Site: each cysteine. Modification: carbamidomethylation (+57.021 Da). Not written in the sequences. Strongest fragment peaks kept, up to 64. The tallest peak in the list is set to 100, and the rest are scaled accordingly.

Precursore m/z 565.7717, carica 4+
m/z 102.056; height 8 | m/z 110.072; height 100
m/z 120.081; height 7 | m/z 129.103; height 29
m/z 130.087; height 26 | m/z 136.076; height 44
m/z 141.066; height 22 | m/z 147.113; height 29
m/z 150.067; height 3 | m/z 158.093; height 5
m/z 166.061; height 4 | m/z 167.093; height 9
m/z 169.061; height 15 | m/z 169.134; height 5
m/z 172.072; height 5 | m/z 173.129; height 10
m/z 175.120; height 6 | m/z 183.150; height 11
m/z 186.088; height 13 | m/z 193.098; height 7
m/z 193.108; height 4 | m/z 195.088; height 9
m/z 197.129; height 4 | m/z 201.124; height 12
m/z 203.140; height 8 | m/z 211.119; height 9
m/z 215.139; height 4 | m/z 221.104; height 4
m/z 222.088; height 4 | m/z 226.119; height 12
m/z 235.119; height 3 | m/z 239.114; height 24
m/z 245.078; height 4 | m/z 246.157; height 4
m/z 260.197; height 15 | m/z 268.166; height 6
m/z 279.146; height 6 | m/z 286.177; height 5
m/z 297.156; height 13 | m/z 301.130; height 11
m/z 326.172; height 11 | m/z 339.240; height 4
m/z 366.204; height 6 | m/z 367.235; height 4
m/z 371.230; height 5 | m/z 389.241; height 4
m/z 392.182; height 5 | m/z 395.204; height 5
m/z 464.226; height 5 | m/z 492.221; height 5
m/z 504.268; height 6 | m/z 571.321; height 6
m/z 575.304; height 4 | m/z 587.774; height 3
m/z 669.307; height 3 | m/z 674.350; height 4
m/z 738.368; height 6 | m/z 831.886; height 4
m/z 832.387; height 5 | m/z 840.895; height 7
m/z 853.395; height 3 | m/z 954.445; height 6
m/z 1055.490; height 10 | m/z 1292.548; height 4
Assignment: ANGVTHPIDYHTTDYADEIK
How sure: 99%
Elemental formula: C99H146N26O35 | Precursor error: +5.9 ppm | Share of listed intensity explained: 71% | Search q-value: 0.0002 | Protein: Synaptic vesicle membrane protein VAT-1 homolog (VAT1, F6XC16) | Species: Equus caballus | Precursor neutral mass: 2259.058 Da | Residues whose order the peaks leave open: A1-N2, G3-H6, P7-H11
Fragment matches:
m/z 102.056; height 8; label imm E | m/z 110.072; height 100; label imm H
m/z 120.081; height 7; label unassigned | m/z 129.103; height 29; label y1-H2O
m/z 130.087; height 26; label y1-NH3 | m/z 136.076; height 44; label imm Y
m/z 141.066; height 22; label unassigned | m/z 147.113; height 29; label y1
m/z 150.067; height 3; label unassigned | m/z 158.093; height 5; label a2
m/z 166.061; height 4; label unassigned | m/z 167.093; height 9; label unassigned
m/z 169.061; height 15; label b2-NH3 | m/z 169.134; height 5; label unassigned
m/z 172.072; height 5; label int NG | m/z 173.129; height 10; label int VT-CO
m/z 175.120; height 6; label unassigned | m/z 183.150; height 11; label unassigned
m/z 186.088; height 13; label b2 | m/z 193.098; height 7; label unassigned
m/z 193.108; height 4; label unassigned | m/z 195.088; height 9; label unassigned
m/z 197.129; height 4; label unassigned | m/z 201.124; height 12; label int VT
m/z 203.140; height 8; label unassigned | m/z 211.119; height 9; label int TH-CO
m/z 215.139; height 4; label unassigned | m/z 221.104; height 4; label int TH-H2O
m/z 222.088; height 4; label unassigned | m/z 226.119; height 12; label unassigned
m/z 235.119; height 3; label int HP | m/z 239.114; height 24; label int TH
m/z 245.078; height 4; label int DE | m/z 246.157; height 4; label unassigned
m/z 260.197; height 15; label y2 | m/z 268.166; height 6; label unassigned
m/z 279.146; height 6; label unassigned | m/z 286.177; height 5; label unassigned
m/z 297.156; height 13; label unassigned | m/z 301.130; height 11; label int YH
m/z 326.172; height 11; label int PID | m/z 339.240; height 4; label unassigned
m/z 366.204; height 6; label unassigned | m/z 367.235; height 4; label unassigned
m/z 371.230; height 5; label y3-H2O | m/z 389.241; height 4; label y3
m/z 392.182; height 5; label int IDY | m/z 395.204; height 5; label int GVTH
m/z 464.226; height 5; label unassigned | m/z 492.221; height 5; label unassigned
m/z 504.268; height 6; label y4 | m/z 571.321; height 6; label unassigned
m/z 575.304; height 4; label y5 | m/z 587.774; height 3; label y10-H2O++
m/z 669.307; height 3; label y11-H2O++ | m/z 674.350; height 4; label unassigned
m/z 738.368; height 6; label y6 | m/z 831.886; height 4; label y14-H2O++
m/z 832.387; height 5; label y14-NH3++ | m/z 840.895; height 7; label y14++
m/z 853.395; height 3; label y7 | m/z 954.445; height 6; label y8
m/z 1055.490; height 10; label y9 | m/z 1292.548; height 4; label unassigned

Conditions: The sample material stems from Equus caballus. Experimental condition: material: synovial fluid; extract: ProteoMiner depleted. The digesting enzyme was trypsin. The instrument was Q Exactive.